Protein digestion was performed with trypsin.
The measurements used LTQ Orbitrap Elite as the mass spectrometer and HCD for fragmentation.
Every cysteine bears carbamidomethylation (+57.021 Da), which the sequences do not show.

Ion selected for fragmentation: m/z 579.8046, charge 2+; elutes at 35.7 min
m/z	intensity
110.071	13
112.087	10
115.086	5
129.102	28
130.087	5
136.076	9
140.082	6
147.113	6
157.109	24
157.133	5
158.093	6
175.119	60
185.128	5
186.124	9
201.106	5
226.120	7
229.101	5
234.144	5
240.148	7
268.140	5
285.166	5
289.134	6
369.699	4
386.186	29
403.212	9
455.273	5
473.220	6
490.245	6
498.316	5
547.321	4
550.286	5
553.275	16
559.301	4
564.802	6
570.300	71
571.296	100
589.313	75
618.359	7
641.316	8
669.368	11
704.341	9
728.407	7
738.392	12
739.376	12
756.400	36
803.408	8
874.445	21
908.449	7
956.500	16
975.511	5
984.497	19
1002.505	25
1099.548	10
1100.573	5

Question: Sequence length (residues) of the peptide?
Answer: Length: 10 residues.

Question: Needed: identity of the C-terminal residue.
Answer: Arginine, written R.

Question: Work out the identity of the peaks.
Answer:
y1 +R: 175.119
y3 +PM: 403.212
y4 +S: 490.245
y5 +V: 589.313
y6 +D: 704.341
y7 +V: 803.408
y8 +A: 874.445
y9 +Q: 1002.505
b2 +RQ: 285.166
b4 +AV: 455.273
b5 +D: 570.300
b6 +V: 669.368
b7 +S: 756.400
b9 +PM: 984.497
y1-H2O: 157.109
y1-NH3: 158.093
y2-NH3: 289.134
y3-NH3: 386.186
y4-NH3: 473.220
b2-NH3: 268.140
b5-NH3: 553.275
b7-H2O: 738.392
b7-NH3: 739.376
b7-H2O++: 369.699
a7: 728.407
a9: 956.500
parent-NH3++: 571.296
int(PM-CO): 201.106
int(PM): 229.101
immonium R-NH3: 112.087

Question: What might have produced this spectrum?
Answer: RQAVDVSPMR
Chance of being right: 0.99
Next best: none

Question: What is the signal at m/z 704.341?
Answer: The peak at m/z 704.341 is assigned to y6, which represents the last 6 residues (DVSPMR), charge 1+.

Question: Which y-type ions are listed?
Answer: y1, y3, y4, y5, y6, y7, y8 and y9.

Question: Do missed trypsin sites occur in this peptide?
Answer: 1, after R1.